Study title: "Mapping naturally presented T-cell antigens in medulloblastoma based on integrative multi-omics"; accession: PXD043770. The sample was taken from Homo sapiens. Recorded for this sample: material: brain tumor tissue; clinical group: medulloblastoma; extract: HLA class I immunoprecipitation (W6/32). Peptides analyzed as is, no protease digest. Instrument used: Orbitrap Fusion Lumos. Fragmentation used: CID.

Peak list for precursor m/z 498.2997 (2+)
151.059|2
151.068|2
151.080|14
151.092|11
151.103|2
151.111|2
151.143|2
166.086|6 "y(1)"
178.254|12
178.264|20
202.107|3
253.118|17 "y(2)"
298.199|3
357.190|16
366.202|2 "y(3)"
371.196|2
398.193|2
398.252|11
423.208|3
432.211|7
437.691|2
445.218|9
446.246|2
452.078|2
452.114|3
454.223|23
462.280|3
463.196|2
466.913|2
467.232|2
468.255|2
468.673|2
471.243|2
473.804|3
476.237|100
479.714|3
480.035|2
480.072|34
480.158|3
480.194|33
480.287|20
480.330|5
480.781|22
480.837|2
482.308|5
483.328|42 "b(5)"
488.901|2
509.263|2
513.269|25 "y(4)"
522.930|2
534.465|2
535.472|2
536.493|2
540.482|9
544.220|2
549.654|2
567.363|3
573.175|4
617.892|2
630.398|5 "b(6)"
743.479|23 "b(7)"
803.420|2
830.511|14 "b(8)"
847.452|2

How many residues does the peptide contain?
Length: 9 residues.

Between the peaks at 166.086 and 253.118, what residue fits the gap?
Spacing 87.032 -> serine (S), residue mass 87.032.

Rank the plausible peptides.
KAIGLFISF
ID confidence: 98%

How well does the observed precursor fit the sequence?
By calculation the m/z is 498.2999, which means an error of -0.3 ppm.

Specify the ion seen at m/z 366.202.
m/z 366.202: y(3), the last 3 residues (ISF), charge 1+.

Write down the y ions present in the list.
y1, y2, y3 and y4.